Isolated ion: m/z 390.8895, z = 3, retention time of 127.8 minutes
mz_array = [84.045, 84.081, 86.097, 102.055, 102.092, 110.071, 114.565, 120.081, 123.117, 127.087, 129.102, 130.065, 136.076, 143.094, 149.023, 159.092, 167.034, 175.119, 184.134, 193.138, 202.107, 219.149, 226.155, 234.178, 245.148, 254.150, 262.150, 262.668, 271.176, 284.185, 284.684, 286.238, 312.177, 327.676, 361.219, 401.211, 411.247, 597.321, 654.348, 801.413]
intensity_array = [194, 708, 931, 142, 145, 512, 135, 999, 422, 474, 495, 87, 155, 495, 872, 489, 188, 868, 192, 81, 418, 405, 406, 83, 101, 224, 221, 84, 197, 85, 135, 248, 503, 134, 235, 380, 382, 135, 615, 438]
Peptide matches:
* [Carbamyl]-VKVFGWVHR (confidence 0.99)
Mods: carbamylation on the N-terminus | Formula: C56H83N17O11 | Precursor mass error: +0.7 ppm | Matched intensity: 50% | Backbone bonds with an ion: 7 of 8 | Source protein: Asparagine--tRNA ligase, cytoplasmic (NARS1, O43776) | Neutral mass: 1169.647 Da
Interpreted peaks: 84.081 is Imm-K-NH3; 110.071 is Imm-H; 120.081 is Imm-F; 127.087 is b2-H2O^2+; 159.092 is Imm-W; 175.119 is y1; 254.150 is b2-NH3; 271.176 is b2; 312.177 is y2; 327.676 is y5^2+; 401.211 is y6^2+; 411.247 is y3; 597.321 is y4; 654.348 is y5; 801.413 is y6

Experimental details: Source species: Homo sapiens. Recorded for this sample: strain: LoVo. The peptides come from proteins digested with trypsin. MS/MS fragmentation: HCD.